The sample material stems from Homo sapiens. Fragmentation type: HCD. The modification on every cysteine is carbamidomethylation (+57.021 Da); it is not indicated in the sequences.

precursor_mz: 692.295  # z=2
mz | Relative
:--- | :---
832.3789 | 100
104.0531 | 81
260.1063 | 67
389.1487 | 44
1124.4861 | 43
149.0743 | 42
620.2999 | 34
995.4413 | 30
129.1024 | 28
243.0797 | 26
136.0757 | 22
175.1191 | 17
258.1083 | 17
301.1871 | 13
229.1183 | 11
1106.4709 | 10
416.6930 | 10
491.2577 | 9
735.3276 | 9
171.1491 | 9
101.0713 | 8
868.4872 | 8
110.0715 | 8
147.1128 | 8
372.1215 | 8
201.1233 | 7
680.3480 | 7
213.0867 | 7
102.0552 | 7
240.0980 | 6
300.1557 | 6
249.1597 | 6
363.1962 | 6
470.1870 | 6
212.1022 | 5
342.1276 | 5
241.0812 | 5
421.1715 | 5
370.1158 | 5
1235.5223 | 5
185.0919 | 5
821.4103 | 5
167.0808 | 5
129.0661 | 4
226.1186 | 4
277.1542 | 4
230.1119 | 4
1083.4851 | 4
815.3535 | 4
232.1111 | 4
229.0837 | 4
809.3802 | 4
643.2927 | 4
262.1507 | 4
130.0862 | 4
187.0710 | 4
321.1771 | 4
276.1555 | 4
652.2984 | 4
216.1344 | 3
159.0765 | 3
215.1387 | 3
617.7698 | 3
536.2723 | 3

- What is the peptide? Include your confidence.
  MQEYPDEQTSR - firm, 99%

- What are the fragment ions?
  101.0713 (Q immonium); 102.0552 (E immonium); 104.0531 (M immonium); 136.0757 (Y immonium); 175.1191 (y1); 185.0919 (int PD-28); 212.1022 (int QT-18); 213.0867 (int PD); 230.1119 (int QT); 232.1111 (a2); 240.0980 (int QE-18); 243.0797 (b2-17); 258.1083 (int QE); 260.1063 (b2); 262.1507 (y2); 342.1276 (int PDE); 363.1962 (y3); 372.1215 (b3-17); 389.1487 (b3); 416.6930 (y7^2); 421.1715 (int QEY); 470.1870 (int PDEQ); 491.2577 (y4); 617.7698 (y10-18^2); 620.2999 (y5); 735.3276 (y6); 815.3535 (y7-17); 832.3789 (y7); 995.4413 (y8); 1106.4709 (y9-18); 1124.4861 (y9); 1235.5223 (y10-17)

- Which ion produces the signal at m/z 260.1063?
  The m/z 260.1063 peak is b2, meaning the first 2 residues (MQ), charge 1+.